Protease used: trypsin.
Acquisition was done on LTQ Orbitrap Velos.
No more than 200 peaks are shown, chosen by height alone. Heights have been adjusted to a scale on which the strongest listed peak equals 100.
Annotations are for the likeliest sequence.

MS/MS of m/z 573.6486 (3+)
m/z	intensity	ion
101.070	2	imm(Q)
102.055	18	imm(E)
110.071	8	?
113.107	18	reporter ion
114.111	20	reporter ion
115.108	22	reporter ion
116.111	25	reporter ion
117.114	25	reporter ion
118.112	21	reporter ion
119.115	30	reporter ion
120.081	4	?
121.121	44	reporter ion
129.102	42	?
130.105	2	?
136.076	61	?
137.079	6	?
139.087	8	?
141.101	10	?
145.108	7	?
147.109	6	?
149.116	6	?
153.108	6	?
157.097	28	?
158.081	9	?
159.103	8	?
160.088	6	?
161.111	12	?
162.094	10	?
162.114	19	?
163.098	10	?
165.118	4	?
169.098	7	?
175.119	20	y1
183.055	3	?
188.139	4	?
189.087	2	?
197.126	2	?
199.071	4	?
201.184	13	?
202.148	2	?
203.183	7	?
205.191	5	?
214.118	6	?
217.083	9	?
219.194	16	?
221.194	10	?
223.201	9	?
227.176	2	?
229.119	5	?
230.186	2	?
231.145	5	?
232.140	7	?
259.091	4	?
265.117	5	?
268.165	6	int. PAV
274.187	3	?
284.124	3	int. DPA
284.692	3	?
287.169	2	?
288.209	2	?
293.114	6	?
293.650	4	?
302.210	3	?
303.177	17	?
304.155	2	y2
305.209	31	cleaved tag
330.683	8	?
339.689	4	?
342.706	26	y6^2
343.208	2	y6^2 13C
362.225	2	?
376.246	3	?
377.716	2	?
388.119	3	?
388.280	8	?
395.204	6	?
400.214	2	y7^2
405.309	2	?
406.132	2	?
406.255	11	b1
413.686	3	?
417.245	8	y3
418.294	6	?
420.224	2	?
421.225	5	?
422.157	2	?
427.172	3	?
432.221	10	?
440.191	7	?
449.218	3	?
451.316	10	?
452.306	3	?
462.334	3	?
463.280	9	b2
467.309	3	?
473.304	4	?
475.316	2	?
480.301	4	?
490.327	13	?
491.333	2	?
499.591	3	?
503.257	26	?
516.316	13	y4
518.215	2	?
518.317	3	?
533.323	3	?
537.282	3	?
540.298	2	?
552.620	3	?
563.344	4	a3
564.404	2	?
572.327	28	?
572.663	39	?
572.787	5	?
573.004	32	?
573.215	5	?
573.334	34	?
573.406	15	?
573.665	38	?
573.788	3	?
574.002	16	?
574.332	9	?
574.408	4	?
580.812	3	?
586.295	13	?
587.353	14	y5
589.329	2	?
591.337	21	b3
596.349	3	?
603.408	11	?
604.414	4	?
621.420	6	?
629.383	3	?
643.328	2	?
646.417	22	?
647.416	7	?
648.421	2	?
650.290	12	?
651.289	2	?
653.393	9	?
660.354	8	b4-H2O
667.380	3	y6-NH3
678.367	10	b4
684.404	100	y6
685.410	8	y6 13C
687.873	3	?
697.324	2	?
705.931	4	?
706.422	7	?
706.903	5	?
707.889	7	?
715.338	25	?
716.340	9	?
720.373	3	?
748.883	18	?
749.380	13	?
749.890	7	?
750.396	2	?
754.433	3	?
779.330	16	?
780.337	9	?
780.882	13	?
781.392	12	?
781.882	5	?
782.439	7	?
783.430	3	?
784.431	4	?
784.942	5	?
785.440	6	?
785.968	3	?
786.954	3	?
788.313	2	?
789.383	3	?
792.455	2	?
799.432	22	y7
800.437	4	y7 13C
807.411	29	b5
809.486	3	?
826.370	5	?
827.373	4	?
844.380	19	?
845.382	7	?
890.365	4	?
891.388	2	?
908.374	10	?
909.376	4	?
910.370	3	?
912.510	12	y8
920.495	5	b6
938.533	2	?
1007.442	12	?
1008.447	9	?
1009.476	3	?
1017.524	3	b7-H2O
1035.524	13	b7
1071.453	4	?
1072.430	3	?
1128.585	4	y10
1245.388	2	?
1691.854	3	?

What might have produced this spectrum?
(itraq8)-TGQSQ(deam)LDPAVIER [high, 99%]

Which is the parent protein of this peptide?
Uncharacterized protein (PTTT1_LOCUS15413, A0A8J9TA02), residues 40 to 52.

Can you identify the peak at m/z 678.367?
The peak at m/z 678.367 is the ion b4, which here means the first 4 residues (TGQS), charge 1+.